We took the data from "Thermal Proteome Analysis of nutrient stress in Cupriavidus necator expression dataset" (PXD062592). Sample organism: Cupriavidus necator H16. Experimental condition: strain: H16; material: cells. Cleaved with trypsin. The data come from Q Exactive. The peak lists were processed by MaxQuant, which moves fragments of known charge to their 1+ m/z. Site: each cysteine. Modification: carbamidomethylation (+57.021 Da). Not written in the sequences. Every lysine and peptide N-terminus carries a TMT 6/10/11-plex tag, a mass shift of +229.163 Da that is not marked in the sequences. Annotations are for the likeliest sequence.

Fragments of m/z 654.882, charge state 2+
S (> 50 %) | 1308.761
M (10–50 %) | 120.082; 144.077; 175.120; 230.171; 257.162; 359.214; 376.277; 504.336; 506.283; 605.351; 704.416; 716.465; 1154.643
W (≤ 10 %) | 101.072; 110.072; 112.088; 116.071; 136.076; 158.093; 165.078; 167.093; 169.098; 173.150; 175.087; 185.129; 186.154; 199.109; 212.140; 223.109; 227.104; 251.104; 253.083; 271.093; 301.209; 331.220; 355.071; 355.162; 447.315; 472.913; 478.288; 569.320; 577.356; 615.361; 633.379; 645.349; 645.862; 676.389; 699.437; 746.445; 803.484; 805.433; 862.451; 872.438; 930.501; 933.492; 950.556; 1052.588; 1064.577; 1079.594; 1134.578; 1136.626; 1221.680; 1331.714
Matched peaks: [(376.277, "y1 +K"), (447.315, "y2 +A"), (504.336, "y3 +G"), (633.379, "y4 +E"), (704.416, "y5 +A"), (803.484, "y6 +V"), (950.556, "y7 +F"), (359.214, "b1 +E"), (506.283, "b2 +F"), (605.351, "b3 +V"), (676.389, "b4 +A"), (805.433, "b5 +E"), (862.451, "b6 +G"), (933.492, "b7 +A"), (331.220, "a1"), (478.288, "a2"), (577.356, "a3"), (1308.761, "precursor"), (120.082, "imm(F)"), (230.171, "tag ion")]
Match: EFVAEGAK
Assignment confidence: very high, 99%
Calculated mass: 1307.7491 Da | Matched intensity: 56% | Backbone bonds with an ion: 7 of 7 | Residues whose order the peaks leave open: none